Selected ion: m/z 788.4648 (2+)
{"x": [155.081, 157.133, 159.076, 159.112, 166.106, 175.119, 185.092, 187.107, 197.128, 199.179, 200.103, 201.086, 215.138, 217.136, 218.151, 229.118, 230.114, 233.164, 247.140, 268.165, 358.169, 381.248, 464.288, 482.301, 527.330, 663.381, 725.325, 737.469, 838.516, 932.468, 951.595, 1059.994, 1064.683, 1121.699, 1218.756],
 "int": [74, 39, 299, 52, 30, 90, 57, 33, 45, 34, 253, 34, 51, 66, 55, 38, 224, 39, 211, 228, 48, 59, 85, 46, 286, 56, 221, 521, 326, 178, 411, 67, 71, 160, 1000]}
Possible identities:
#1 SAAQPGILTPIPVVGR (99%)
Formula: C71H122N20O20; Calculated monoisotopic mass: 1574.9144 Da; Matched intensity: 76%; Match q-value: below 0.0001; Organism: Pseudomonas aeruginosa; Precursor neutral mass: 1574.915 Da; Residues whose order the peaks leave open: S1-A2, P10-I11, P12-G15
Labelled peaks:
- PG internal, 155.081
- b_2, 159.076
- y_1, 175.119
- PV internal, 197.128
- AQ internal, 200.103
- LT internal, 215.138
- b_3, 230.114
- PGI internal, 268.165
- b_4, 358.169
- PGIL internal, 381.248
- y_5, 527.330
- y_7, 737.469
- y_8, 838.516
- y_9, 951.595
- y_10, 1064.683
- y_11, 1121.699
- y_12, 1218.756

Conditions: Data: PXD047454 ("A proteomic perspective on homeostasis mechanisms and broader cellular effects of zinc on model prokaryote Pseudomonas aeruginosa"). The biological source of the sample is Pseudomonas aeruginosa PAO1. Sample details: material: cells; medium: M9 minimal medium; time: 16 h (mid-log phase). Digestion enzyme: trypsin. Instrument of acquisition: Q Exactive.